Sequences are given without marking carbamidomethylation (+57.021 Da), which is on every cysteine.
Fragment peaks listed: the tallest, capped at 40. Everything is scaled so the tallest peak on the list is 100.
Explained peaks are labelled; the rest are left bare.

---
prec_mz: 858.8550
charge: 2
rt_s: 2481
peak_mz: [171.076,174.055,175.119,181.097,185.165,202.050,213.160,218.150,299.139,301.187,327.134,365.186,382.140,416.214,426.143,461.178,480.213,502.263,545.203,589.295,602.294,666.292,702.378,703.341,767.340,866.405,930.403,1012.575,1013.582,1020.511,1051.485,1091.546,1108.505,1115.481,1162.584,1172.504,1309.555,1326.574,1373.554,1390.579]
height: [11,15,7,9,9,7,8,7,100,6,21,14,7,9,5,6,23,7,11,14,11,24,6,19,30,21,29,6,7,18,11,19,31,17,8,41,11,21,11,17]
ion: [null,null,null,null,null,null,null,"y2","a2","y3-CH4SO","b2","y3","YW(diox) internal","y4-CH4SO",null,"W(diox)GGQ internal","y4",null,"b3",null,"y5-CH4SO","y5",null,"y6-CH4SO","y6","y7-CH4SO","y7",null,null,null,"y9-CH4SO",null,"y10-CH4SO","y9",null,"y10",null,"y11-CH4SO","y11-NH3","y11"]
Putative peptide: YYW(diox)GGQYTWDM(ox)AK
Estimated confidence: highly likely, 90%
Modified residues: dioxidation on W3 and oxidation on M11; Molecular formula: C80H101N17O24S; Error: +1.7 ppm; Intensity explained: 75%; Cleavages seen: 9 of 12; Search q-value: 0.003; Protein: Fibrinogen beta chain (FGB, P02675); Protein positions: 446-458; Protein's organism: Homo sapiens; Neutral mass: 1715.695 Da; Order taken from the database: G5-Q6, A12-K13

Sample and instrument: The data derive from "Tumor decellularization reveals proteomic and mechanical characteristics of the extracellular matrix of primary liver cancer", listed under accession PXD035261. Sample source (organism): Homo sapiens. Digestion enzyme: trypsin. The peptide ions were fragmented by HCD; the mass spectrometer was Orbitrap Fusion Lumos.